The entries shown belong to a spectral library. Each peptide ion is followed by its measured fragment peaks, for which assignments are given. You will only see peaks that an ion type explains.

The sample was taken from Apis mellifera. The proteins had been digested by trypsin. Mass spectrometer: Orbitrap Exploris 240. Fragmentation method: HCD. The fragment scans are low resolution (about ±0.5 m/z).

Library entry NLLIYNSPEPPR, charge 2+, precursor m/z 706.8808
136.19 43 "imm Y"
175.16 30 "y1+"
200.20 94 "a2+"
211.10 22 "b2-NH3+"
228.21 100 "b2+"
272.20 30 "y2+"
313.22 26 "a3+"
323.25 16 "b3-H2O+"
341.25 98 "b3+"
352.28 26 "y3-NH3+"
369.32 72 "y3+"
595.30 22 "y5+"
682.43 16 "y6+"
796.49 21 "y7+"
915.56 62 "b8+"
959.61 65 "y8+"
960.47 29 "y8+ isotope"
1072.64 42 "y9+"
1073.54 32 "y9+ isotope"
1185.75 32 "y10+"
Match confidence: 0.99

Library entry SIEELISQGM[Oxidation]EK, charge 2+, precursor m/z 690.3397
129.14 8 "y1-H2O+"
147.16 7 "y1+"
173.23 100 "a2+"
183.18 6 "b2-H2O+"
201.15 30 "b2+"
258.23 8 "y2-H2O+"
259.17 26 "y2-NH3+"
276.21 6 "y2+"
312.27 7 "b3-H2O+"
330.22 15 "b3+"
423.22 6 "y3+"
431.20 5 "a4+"
459.27 15 "b4+"
480.30 11 "y4+"
544.36 6 "a5+"
695.34 17 "y6+"
744.50 10 "a7+"
808.45 8 "y7+"
Match confidence: 0.99

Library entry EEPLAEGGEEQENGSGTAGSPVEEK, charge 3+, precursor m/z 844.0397
147.17 22 "y1+"
231.17 38 "a2+"
241.16 38 "b2-H2O+"
258.24 48 "y2-H2O+"
259.21 68 "b2+"
276.23 26 "y2+"
338.18 44 "b3-H2O+"
356.17 26 "b3+"
387.25 41 "y3-H2O+"
405.29 28 "y3+"
451.31 30 "b4-H2O+"
504.32 19 "y4+"
522.33 14 "b5-H2O+"
540.33 25 "b5+"
601.38 100 "y5+"
602.37 42 "y5+ isotope"
670.38 16 "y6-H2O+"
688.39 19 "y6+"
745.45 66 "y7+"
783.41 24 "b8+"
784.36 15 "b8+ isotope"
816.55 39 "y8+"
974.55 20 "y10+"
1118.70 17 "y12+"
Match confidence: 0.99